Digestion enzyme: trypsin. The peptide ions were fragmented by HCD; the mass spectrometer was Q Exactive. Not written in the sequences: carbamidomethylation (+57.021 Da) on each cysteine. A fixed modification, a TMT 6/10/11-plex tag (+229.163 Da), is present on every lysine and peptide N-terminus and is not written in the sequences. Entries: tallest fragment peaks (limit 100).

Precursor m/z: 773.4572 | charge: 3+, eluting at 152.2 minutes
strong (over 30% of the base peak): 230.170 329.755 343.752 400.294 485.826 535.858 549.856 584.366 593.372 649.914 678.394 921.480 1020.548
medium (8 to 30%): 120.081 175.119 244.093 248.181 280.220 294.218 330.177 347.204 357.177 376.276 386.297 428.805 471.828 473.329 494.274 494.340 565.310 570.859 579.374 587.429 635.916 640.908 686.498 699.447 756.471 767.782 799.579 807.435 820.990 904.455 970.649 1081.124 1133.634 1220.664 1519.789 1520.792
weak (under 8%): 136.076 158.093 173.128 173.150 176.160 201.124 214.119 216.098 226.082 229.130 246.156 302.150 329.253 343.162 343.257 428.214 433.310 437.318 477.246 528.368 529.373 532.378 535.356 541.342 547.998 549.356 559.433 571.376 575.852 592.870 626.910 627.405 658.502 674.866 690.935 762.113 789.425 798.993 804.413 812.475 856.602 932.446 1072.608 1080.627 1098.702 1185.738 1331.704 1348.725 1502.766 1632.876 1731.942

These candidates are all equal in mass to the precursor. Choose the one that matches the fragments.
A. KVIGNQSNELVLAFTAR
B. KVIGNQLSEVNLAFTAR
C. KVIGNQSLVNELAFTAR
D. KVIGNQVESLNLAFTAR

Option: C; peptide: KVIGNQSLVNELAFTAR. How many b and y ions match? 29 for A, 28 for B, 34 for C and 26 for D.

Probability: 99%
Peak identities:
593.372,b7^2+
549.856,b6^2+
921.480,y8
1020.548,y9
230.170,whole tag
584.366,b7-18^2+
485.826,b5^2+
649.914,b8^2+
678.394,y6
343.752,b2^2+
400.294,b3^2+
175.119,y1
565.310,y5
294.218,b1^2+
1220.664,y11
699.447,b9^2+
807.435,y7
1133.634,y10
587.429,b1
640.908,b8-18^2+
428.805,b4^2+
820.990,b11^2+
1520.792,y14 iso1
1519.789,y14
686.498,b2
970.649,b5
494.274,y4
756.471,b10^2+
244.093,int(NE)
767.782,prec-17^3+
799.579,b3
904.455,y8-17
120.081,imm F
357.177,int(NEL)
330.177,y3-17
347.204,y3
158.093,y1-17
1185.738,b7
246.156,y2
343.162,int(VNE)
559.433,a1
229.130,y2-17
674.866,y12^2+
856.602,b4
428.214,int(NELA)
1632.876,y15
789.425,y7-18
477.246,y4-17
1731.942,y16
1348.725,y12
214.119,int(VN)
812.475,b11-17^2+
1098.702,b6
226.082,int(NE-18)
1331.704,y12-17
173.128,int(SL-28)
1502.766,y14-17
658.502,a2
216.098,int(QS)
541.342,b6-17^2+
690.935,b9-17^2+
201.124,int(SL)